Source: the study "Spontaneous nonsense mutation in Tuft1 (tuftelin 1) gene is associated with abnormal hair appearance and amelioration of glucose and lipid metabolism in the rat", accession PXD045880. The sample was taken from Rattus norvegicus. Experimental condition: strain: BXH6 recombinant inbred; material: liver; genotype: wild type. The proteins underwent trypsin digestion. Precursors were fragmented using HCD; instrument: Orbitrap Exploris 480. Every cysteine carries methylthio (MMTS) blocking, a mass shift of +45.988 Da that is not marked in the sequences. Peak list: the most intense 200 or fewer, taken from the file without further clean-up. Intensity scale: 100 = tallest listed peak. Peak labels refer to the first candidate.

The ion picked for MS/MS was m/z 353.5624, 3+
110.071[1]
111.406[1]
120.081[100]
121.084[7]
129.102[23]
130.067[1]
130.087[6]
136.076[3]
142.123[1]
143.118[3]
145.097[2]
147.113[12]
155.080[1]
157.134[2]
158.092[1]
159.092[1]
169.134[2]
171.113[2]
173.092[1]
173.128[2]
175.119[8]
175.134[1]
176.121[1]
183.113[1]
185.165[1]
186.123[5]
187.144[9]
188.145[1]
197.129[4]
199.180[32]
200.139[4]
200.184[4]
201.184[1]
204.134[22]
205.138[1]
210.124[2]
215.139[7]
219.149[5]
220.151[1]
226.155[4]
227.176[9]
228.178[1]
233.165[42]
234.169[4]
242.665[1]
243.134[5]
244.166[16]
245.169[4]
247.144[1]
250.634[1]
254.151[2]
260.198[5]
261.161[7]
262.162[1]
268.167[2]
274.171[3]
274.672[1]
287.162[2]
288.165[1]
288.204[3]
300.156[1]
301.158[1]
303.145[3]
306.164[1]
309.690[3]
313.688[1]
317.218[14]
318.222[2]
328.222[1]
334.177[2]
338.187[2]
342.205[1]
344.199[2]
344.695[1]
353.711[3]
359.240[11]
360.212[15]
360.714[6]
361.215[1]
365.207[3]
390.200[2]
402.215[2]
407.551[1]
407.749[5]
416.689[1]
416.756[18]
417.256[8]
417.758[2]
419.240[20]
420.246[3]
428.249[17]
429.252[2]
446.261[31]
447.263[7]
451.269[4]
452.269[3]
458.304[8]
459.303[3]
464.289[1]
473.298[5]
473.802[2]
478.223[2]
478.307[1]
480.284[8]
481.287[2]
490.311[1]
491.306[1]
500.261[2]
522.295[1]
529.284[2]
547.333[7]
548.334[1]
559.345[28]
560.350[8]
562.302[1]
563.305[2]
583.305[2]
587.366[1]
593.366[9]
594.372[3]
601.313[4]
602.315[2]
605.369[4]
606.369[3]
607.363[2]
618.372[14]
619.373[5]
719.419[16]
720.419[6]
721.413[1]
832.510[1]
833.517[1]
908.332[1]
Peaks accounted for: 120.081 = imm(F), 121.084 = imm(F) M+1, 145.097 = int(TA-CO), 155.080 = int(TA-H2O), 158.092 = y(1)-NH3, 173.092 = int(TA), 175.119 = y(1), 176.121 = y(1) M+1, 187.144 = int(LT-CO), 188.145 = int(LT-CO) M+1, 197.129 = int(LT-H2O), 199.180 = a(2), 200.139 = int(AK), 200.184 = a(2) M+1, 210.124 = y(3)^2, 215.139 = int(LT), 226.155 = int(KP), 227.176 = b(2), 228.178 = b(2) M+1, 274.171 = y(4)^2, 274.672 = y(4)^2 M+1, 309.690 = y(5)^2, 328.222 = int(ILT), 360.212 = y(6)^2, 360.714 = y(6)^2 M+1, 361.215 = y(6)^2 M+2, 402.215 = y(3)-NH3, 407.749 = y(7)-H2O^2, 416.756 = y(7)^2, 417.256 = y(7)^2 M+1, 417.758 = y(7)^2 M+2, 419.240 = y(3), 420.246 = y(3) M+1, 464.289 = y(8)-H2O^2, 473.298 = y(8)^2, 473.802 = y(8)^2 M+1, 547.333 = y(4), 548.334 = y(4) M+1, 618.372 = y(5), 619.373 = y(5) M+1, 719.419 = y(6), 720.419 = y(6) M+1, 832.510 = y(7), 833.517 = y(7) M+1
Peptide call: IILTAKPFR [very strong, 99%]
Formula: C51H87N13O11
Calculated mass: 1057.6648 Da
Error: +0.5 ppm
Matched intensity: 45%
Cleavages seen: 7 of 8
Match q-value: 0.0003
From protein: Glucosidase II alpha subunit (Ganab, D3ZAN3)
Organism: Rattus norvegicus
Measured neutral mass: 1057.665 Da